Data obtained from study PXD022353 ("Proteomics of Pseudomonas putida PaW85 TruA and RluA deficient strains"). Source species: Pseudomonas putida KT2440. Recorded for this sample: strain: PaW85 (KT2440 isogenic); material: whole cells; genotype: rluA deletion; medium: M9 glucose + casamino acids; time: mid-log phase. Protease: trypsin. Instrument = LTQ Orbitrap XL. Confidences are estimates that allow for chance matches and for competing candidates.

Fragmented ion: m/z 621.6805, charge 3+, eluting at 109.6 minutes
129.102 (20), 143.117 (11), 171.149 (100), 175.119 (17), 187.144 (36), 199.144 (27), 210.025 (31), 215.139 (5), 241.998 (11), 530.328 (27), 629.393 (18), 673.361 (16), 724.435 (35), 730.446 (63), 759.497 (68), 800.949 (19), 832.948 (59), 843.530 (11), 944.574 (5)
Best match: VVSDKM(+15.99)DKTITVLIER, fairly high
PTMs: oxidation on M6; Formula: C80H143N21O27S; Calculated mass: 1862.0183 Da; Mass error: +0.7 ppm; Intensity explained: 67%; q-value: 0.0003; Observed mass: 1862.020 Da
Interpreted peaks: a2 at 171.149, y1 at 175.119, int TI-28 at 187.144, b2 at 199.144, int TI at 215.139, y4 at 530.328, y5 at 629.393, y6 at 730.446, y14-64^2+ at 800.949, y14^2+ at 832.948, y7 at 843.530, y8 at 944.574